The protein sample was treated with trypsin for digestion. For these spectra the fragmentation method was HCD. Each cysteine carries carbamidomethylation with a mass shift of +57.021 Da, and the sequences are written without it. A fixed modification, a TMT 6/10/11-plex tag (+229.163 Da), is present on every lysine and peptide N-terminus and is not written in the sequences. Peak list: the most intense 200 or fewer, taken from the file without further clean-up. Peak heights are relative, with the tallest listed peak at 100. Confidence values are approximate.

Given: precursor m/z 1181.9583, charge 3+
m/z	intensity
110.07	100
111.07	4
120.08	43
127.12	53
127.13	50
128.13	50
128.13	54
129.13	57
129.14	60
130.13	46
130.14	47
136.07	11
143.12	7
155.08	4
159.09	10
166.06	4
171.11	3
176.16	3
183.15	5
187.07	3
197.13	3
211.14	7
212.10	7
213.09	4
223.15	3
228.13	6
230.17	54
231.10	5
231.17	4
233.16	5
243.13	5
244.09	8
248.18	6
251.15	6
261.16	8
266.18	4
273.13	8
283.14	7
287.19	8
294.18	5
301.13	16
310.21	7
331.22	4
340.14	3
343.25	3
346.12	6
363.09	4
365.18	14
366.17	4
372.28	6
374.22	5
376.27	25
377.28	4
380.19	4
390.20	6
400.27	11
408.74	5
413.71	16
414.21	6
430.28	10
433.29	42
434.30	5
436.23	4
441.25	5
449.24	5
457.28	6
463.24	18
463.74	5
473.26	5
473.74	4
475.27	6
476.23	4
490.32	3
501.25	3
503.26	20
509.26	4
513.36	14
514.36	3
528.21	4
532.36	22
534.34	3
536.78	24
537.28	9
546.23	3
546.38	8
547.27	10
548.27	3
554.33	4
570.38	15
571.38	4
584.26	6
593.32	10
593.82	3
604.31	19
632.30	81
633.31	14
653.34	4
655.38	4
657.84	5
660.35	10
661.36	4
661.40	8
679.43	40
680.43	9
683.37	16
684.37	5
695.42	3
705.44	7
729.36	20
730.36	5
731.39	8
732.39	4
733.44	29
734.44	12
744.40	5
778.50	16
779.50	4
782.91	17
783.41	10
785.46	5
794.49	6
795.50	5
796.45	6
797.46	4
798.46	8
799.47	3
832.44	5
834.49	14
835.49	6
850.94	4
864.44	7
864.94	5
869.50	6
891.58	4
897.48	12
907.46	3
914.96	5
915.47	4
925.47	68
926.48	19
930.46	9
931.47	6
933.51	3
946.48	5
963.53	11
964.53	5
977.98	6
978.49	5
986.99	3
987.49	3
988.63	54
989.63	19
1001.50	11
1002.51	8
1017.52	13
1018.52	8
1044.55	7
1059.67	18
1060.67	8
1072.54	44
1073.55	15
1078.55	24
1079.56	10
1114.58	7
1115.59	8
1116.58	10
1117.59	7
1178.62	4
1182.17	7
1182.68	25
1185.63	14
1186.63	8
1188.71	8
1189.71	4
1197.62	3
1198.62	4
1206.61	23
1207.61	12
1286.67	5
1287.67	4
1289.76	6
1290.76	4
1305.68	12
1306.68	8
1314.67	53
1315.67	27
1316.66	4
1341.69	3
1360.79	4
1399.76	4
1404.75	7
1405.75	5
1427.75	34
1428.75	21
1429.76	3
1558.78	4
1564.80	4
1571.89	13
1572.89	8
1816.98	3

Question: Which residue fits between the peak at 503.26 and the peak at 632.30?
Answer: Gap 129.04: glutamate (E), residue mass 129.04.

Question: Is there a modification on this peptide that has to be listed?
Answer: No reportable modification.

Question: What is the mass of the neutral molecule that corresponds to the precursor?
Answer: The neutral mass is 3542.853 Da, from (m/z − 1.00728) × 3.

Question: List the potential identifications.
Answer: GSEEPPVFLEIHYTGSPNATEAPLVFVGK
Estimated confidence: confident, 99%
Lower-ranked matches: none in contention

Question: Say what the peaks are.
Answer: 376.27 [y1]; 433.29 [y2]; 532.36 [y3]; 679.43 [y4]; 778.50 [y5]; 891.58 [y6]; 988.63 [y7]; 1059.67 [y8]; 1188.71 [y9]; 1289.76 [y10]; 1360.79 [y11]; 1571.89 [y13]; 1816.98 [y16]; 287.19 [b1]; 374.22 [b2]; 503.26 [b3]; 632.30 [b4]; 729.36 [b5]; 925.47 [b7]; 1072.54 [b8]; 1185.63 [b9]; 1314.67 [b10]; 1427.75 [b11]; 1564.80 [b12]; 782.91 [b12++]; 864.44 [b13++]; 914.96 [b14++]; 986.99 [b16++]; 907.46 [b7-H2O]; 977.98 [b16-H2O++]; 475.27 [a3]; 604.31 [a4]; 897.48 [a7]; 1044.55 [a8]; 1286.67 [a10]; 1399.76 [a11]; 183.15 [int. PL-CO]; 197.13 [int. PV]; 211.14 [int. PL]; 212.10 [int. PN]; 213.09 [int. TE-H2O]; 223.15 [int. IH-CO]; 231.10 [int. TE]; 233.16 [int. FL-CO]; 243.13 [int. LE]; 251.15 [int. IH]; 261.16 [int. FL]; 273.13 [int. HY-CO]; 283.14 [int. PNA]; 294.18 [int. PPV]; 301.13 [int. HY]; 310.21 [int. PLV]; 346.12 [int. SEE]; 380.19 [int. EIH]; 390.20 [int. FLE]; 414.21 [int. IHY]; 441.25 [int. PPVF]; 457.28 [int. PVFL]; 554.33 [int. PPVFL]; 584.26 [int. PNATEA]; 683.37 [int. PPVFLE]; 110.07 [H immonium]; 120.08 [F immonium]; 136.07 [Y immonium]; 230.17 [tag ion]; 127.12 [reporter ion]; 127.13 [reporter ion]; 128.13 [reporter ion]; 128.13 [reporter ion]; 129.13 [reporter ion]; 129.14 [reporter ion]; 130.13 [reporter ion]; 130.14 [reporter ion]; 111.07 [H immonium 13C]; 231.17 [tag ion 13C]; 377.28 [y1 13C]; 434.30 [y2 13C]; 633.31 [b4 13C]; 680.43 [y4 13C]; 684.37 [int. PPVFLE 13C]; 730.36 [b5 13C]; 779.50 [y5 13C]; 783.41 [b12++ 13C]; 864.94 [b13++ 13C]; 915.47 [b14++ 13C]; 926.48 [b7 13C]; 978.49 [b16-H2O++ 13C]; 987.49 [b16++ 13C]; 989.63 [y7 13C]; 1060.67 [y8 13C]; 1073.55 [b8 13C]; 1186.63 [b9 13C]; 1189.71 [y9 13C]; 1287.67 [a10 13C]; 1290.76 [y10 13C]; 1315.67 [b10 13C]; 1316.66 [b10 13C2]; 1428.75 [b11 13C]; 1429.76 [b11 13C2]; 1572.89 [y13 13C]

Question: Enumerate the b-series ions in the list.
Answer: b1, b2, b3, b4, b5, b7, b8, b9, b10, b11, b12, b13, b14 and b16.

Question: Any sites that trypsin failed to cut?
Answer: Zero missed sites.